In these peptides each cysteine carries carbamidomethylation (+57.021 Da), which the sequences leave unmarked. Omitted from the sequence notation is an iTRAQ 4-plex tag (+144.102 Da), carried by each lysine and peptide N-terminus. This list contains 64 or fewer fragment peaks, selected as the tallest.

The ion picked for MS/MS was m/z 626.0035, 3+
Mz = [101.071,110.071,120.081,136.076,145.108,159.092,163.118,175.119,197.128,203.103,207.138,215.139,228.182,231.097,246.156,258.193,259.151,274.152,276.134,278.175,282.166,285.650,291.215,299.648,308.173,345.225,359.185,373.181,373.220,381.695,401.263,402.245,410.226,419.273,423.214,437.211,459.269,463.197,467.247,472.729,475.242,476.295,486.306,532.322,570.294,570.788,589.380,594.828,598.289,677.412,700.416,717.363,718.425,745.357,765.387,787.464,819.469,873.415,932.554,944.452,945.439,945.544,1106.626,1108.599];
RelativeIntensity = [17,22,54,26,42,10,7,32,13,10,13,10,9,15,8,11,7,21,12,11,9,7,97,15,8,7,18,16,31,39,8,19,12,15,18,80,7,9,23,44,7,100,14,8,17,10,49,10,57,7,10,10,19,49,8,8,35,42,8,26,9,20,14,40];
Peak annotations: 476.295 (y3); 291.215 (y1); 437.211 (b6 2+); 598.289 (b4); 120.081 (imm(F)); 745.357 (b5); 589.380 (y4); 472.729 (b7 2+); 145.108 (whole tag); 873.415 (b6); 819.469 (y6); 944.452 (b7); 467.247 (b3); 110.071 (imm(H)); 402.245 (y2-NH3); 718.425 (y5); 101.071 (imm(Q)); 570.294 (a4); 373.181 (b5 2+); 231.097 (int(TE)); 299.648 (b4 2+); 419.273 (y2); 197.128 (int(LT-H2O)); 410.226 (b2); 276.134 (int(FQ)); 215.139 (int(LT)); 717.363 (a5); 700.416 (y5-H2O); 570.788 (b9-H2O 2+); 203.103 (int(TE-CO)); 282.166 (b1); 401.263 (y2-H2O); 932.554 (y7); 459.269 (y3-NH3)
Peptide candidates:
1. HQGMFQALTEIGQK | near certain
Chemical formula: C77[13C]6H134N22[15N]2O23S
Monoisotopic mass: 1874.9916 Da
Error: -1.6 ppm
Intensity explained: 69%
Backbone bonds with an ion: 13 of 13
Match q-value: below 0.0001
Order taken from the database: none

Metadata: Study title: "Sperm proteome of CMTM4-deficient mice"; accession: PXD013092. The origin of the sample is Mus musculus. Experimental condition: material: sperm; itraq mix: Cmtm4 knockout and wild type. The proteins were cleaved with trypsin. Which instrument? Q Exactive.